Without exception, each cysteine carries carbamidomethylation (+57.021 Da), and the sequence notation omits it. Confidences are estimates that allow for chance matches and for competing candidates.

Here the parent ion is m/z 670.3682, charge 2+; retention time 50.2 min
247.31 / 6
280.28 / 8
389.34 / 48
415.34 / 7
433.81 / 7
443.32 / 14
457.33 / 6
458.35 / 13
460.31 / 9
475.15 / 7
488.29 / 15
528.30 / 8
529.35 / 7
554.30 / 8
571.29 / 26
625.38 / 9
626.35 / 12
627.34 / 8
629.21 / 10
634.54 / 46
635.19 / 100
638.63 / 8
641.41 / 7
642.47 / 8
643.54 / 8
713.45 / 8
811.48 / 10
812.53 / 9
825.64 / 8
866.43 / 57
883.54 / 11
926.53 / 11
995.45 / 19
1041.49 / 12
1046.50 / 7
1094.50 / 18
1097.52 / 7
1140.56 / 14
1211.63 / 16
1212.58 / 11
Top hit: KAVDDAIVAYFK [fairly high, 90%]
Modifications: none | Chemical formula: C63H98N14O18 | Explained intensity: 33% | Protein's organism: Pseudomonas putida | Order taken from the database: A6-I7, F11-K12
Fragment annotation:
* 866.43 = b9-NH3
* 571.29 = y10++
* 1211.63 = y11
* 1140.56 = y10
* 1041.49 = y9
* 1212.58 = y11 isotope
* 883.54 = b9
* 926.53 = y8
* 811.48 = y7
* 528.30 = y4
* 627.34 = y5
* 713.45 = b7
* 1046.50 = b10
* 457.33 = y3

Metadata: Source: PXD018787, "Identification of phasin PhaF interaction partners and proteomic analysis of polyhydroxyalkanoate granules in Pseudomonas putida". Organism(s): Pseudomonas putida KT2440. Experimental condition: strain: KT2440; material: PHA granules; medium: M63 nitrogen-limited minimal medium with 15 mM sodium octanoate; time: 24 hours; extract: sucrose gradient granule isolation. Peptides were produced with trypsin as the protease. Instrument used: LTQ Orbitrap Velos. Fragmentation used: CID. The fragment scans are low resolution (about ±0.5 m/z).